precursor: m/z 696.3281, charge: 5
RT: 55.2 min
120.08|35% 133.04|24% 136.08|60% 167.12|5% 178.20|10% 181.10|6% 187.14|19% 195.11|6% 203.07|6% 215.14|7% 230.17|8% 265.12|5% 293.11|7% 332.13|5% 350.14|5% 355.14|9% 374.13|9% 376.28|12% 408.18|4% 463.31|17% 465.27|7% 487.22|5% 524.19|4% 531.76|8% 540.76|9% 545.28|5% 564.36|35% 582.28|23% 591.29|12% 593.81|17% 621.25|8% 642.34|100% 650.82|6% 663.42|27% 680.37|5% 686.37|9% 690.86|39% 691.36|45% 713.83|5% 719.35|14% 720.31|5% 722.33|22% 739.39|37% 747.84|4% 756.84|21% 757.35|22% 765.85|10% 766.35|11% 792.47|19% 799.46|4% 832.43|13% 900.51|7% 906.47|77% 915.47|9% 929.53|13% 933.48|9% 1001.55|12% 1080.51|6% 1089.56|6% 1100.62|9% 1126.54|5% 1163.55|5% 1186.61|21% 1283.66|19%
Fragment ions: y1 at 376.28, y2 at 463.31, y3 at 564.36, y4 at 663.42, y5 at 792.47, y6 at 929.53, y6^2 at 465.27, y7 at 1089.56, y7^2 at 545.28, y8 at 1186.61, y8^2 at 593.81, y9 at 1283.66, y9^2 at 642.34, y10^2 at 690.86, y11^2 at 739.39, y17^3 at 766.35, b2 at 215.14, b6 at 719.35, b7 at 832.43, b8 at 933.48, b9 at 1080.51, b9^2 at 540.76, b10^2 at 591.29, b12^2 at 722.33, b13^2 at 765.85, b8-18 at 915.47, b9-18^2 at 531.76, b10-18 at 1163.55, b13-18^2 at 756.84, a2 at 187.14, int(PP-28) at 167.12, int(PP) at 195.11, int(DS) at 203.07, int(TM[Oxidation]T-18) at 332.13, int(TM[Oxidation]T) at 350.14, int(C[Carbamidomethyl]PP) at 355.14, int(PC[Carbamidomethyl]HE) at 524.19, int(PPC[Carbamidomethyl]HE) at 621.25, int(PPC[Carbamidomethyl]HEV) at 720.31, imm F at 120.08, imm C(cam) at 133.04, imm Y at 136.08, whole tag at 230.17, y10^2 13C at 691.36, b13-18^2 13C at 757.35
Top hit: TLTHEHLTM[Oxidation]TFDSFYC[Carbamidomethyl]PPPPC[Carbamidomethyl]HEVTSK[TMT6plex]
P(correct): 99%
PTMs: oxidation on M9, carbamidomethylation on C16, carbamidomethylation on C21 and a TMT 6/10/11-plex tag on K27
Formula: C151[13C]4H230N37[15N]O47S3
Calculated mass: 3476.6042 Da
Mass error: -0.0 ppm
Matched intensity: 79%
Bonds covered: 19 of 26
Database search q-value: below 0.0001
From protein: N-acetyltaurine hydrolase (Pter, Q60866)
Protein positions: 23-49
Observed mass: 3476.604 Da
Order not shown by the fragments: T1-L2, T3-H6, F11-D12, F14-C16

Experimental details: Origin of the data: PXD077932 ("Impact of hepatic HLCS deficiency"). The sample material stems from Mus musculus. The sample: run type: fraction series; material: liver; genotype: Hlcs floxed; time: 24 h fasted; tmt mix: eGFP-injected control and iCre-injected Hlcs liver knockout; fraction: 13. Enzymatic digestion was performed using trypsin. Instrument and fragmentation method: Orbitrap Fusion Lumos, HCD.